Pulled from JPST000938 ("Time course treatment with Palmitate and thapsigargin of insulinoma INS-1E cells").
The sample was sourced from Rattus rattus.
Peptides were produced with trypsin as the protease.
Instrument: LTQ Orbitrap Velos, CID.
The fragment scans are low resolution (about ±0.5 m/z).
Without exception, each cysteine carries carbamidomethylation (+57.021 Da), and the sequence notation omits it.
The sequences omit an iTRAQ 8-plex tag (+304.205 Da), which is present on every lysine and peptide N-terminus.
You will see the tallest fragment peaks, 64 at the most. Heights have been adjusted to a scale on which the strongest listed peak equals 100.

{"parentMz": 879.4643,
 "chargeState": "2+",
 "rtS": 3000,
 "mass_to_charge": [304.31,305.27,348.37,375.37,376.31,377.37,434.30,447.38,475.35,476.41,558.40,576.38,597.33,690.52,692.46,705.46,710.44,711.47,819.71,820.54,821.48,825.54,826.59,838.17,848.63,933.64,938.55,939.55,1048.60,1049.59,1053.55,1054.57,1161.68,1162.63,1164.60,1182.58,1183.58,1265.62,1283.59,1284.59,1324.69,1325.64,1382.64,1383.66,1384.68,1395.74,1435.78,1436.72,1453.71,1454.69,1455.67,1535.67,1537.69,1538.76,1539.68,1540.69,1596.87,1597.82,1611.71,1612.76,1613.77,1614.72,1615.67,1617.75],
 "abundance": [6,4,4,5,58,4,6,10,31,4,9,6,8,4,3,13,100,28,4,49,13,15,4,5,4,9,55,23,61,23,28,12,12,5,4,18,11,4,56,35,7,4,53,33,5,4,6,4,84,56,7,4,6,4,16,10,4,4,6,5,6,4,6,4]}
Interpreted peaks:
  434.30 y(4)
  597.33 y(5)
  710.44 y(6)
  825.54 y(7)
  938.55 y(8)
  1053.55 y(9)
  1182.58 y(10)
  1283.59 y(11)
  1382.64 y(12)
  376.31 b(1)
  475.35 b(2)
  576.38 b(3)
  705.46 b(4)
  820.54 b(5)
  933.64 b(6)
  1048.60 b(7)
  1161.68 b(8)
  1324.69 b(9)
  1395.74 b(10)
  692.46 y(6)-H2O
  1164.60 y(10)-H2O
  1265.62 y(11)-H2O
  558.40 b(3)-H2O
  348.37 a(1)
  447.38 a(2)
  377.37 b(1) M+1
  476.41 b(2) M+1
  711.47 y(6) M+1
  821.48 b(5) M+1
  826.59 y(7) M+1
  939.55 y(8) M+1
  1049.59 b(7) M+1
  1054.57 y(9) M+1
  1162.63 b(8) M+1
  1183.58 y(10) M+1
  1284.59 y(11) M+1
  1325.64 b(9) M+1
  1383.66 y(12) M+1
Interpretation: AVTEDLDLYATSR (secure)
Mods: only the fixed ones
Calculated monoisotopic mass: 1756.9150 Da
Share of listed intensity explained: 75%
Protein match: Calcium uptake protein 3, mitochondrial (Micu3, A0A8I6A2H6)
Position in protein: 126-138
Precursor neutral mass: 1756.914 Da
Residues whose order the peaks leave open: T11-R13